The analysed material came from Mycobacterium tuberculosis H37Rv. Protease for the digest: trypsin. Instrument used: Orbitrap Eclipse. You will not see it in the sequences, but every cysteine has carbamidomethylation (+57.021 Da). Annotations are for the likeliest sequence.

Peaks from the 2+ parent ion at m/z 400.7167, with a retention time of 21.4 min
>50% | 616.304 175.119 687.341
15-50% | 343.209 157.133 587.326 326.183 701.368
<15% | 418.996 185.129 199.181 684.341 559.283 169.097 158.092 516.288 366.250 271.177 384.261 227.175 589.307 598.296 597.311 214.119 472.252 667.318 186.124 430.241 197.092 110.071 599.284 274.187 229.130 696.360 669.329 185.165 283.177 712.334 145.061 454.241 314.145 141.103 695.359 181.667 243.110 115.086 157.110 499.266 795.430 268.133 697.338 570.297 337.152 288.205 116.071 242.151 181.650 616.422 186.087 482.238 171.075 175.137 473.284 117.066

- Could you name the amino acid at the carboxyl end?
  Arginine, i.e. R.

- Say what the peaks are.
  y1 (175.119), y3 (343.209), y4 (472.252), y5 (559.283), y6 (616.304), y7 (687.341), b2 (185.129), b3 (242.151), y1-H2O (157.110), y1-NH3 (158.092), y2-NH3 (229.130), y3-NH3 (326.183), y4-H2O (454.241), y6-H2O (598.296), y6-NH3 (599.284), y7-H2O (669.329), a2 (157.133), int GS-CO (117.066), int PA-CO (141.103), int GS (145.061), int PA (169.097)

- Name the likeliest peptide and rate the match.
    LAGSEPAR [very high]